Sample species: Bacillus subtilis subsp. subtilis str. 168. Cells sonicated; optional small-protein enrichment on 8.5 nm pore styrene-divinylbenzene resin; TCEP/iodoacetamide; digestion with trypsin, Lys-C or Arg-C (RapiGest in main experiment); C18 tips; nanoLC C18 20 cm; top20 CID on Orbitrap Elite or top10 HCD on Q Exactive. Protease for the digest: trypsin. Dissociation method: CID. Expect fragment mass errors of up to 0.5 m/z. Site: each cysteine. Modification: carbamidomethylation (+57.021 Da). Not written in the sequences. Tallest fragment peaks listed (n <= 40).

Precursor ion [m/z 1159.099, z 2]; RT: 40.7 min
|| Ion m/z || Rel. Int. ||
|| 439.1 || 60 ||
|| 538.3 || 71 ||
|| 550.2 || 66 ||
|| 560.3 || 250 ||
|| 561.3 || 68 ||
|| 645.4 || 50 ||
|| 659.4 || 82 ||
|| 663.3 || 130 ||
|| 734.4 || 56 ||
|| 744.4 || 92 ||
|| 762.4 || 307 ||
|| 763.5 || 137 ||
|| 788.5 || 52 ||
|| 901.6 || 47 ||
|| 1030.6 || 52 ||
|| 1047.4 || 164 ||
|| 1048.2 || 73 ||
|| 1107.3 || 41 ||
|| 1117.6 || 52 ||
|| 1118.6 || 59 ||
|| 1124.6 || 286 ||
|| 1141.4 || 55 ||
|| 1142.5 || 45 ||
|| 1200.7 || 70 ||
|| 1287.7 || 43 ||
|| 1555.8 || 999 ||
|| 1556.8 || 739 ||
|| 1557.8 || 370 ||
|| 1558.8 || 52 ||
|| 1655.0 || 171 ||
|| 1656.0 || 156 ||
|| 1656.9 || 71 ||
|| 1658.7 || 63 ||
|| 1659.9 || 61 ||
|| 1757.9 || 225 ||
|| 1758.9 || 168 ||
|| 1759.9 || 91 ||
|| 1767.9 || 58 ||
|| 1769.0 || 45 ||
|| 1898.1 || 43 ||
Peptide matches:
1. SHPVEIVPEEGIEIEVPSQTK (confident)
Mods: none
Elemental formula: C102H165N25O36
Explained intensity: 77%
Cleavages seen: 10 of 20
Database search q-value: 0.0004
From protein: Large ribosomal subunit protein uL6 (rplF, P46898)
Protein's organism: Bacillus subtilis
Specificity: one end was not made by the enzyme
Order taken from the database: S1-H2, P3-E5, P8-E10, G11-I12, P17-K21
Fragment annotation: b5 at 550.2, y5 at 560.3, y5 13C at 561.3, b6-H2O at 645.4, y6 at 659.4, b6 at 663.3, a7 at 734.4, b7-H2O at 744.4, b7 at 762.4, b7 13C at 763.5, y7 at 788.5, y8 at 901.6, y9 at 1030.6, y19 2+ at 1047.4, b10 at 1117.6, y11 at 1200.7, b12 at 1287.7, y14 at 1555.8, y14 13C at 1556.8, y15 at 1655.0, y15 13C at 1656.0, b15 at 1658.7, b15 13C at 1659.9, b16 at 1757.9, b16 13C at 1758.9, y16 at 1767.9, y16 13C at 1769.0